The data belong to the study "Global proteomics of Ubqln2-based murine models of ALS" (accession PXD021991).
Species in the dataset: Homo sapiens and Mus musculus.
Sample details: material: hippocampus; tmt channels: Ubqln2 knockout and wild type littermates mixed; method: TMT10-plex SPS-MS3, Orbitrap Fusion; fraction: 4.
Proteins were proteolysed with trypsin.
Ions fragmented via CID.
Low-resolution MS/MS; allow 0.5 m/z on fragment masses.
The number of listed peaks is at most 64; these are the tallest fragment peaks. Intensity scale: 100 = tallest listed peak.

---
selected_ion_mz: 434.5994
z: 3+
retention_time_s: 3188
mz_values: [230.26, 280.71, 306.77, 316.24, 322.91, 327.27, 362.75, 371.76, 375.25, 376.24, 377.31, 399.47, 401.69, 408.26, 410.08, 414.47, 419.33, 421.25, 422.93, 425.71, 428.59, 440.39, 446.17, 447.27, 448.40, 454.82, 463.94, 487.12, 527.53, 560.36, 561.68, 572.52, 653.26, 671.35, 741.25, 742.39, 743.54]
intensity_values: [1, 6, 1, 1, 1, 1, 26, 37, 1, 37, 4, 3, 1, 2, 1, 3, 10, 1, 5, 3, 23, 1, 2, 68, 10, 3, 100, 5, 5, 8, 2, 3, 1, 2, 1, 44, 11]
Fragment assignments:
280.71 → y3++
362.75 → b6-H2O++
371.76 → b6++
376.24 → y1
377.31 → y1 isotope
419.33 → b7-H2O++
447.27 → y2
448.40 → y2 isotope
454.82 → b8-H2O++
463.94 → b8++
487.12 → b3
560.36 → y3
671.35 → b5
742.39 → b6
743.54 → b6 isotope
Best match: [TMT6plex]-DAAPSALAK[TMT6plex] - 0.99
Modifications: a TMT 6/10/11-plex tag on the N-terminus and a TMT 6/10/11-plex tag on K9
Mass error: +0.6 ppm
Explained intensity: 85%
Backbone bonds with an ion: 5 of 8
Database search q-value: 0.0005
Measured neutral mass: 1300.776 Da
Residues the ladder does not order: D1-A3, P4-S5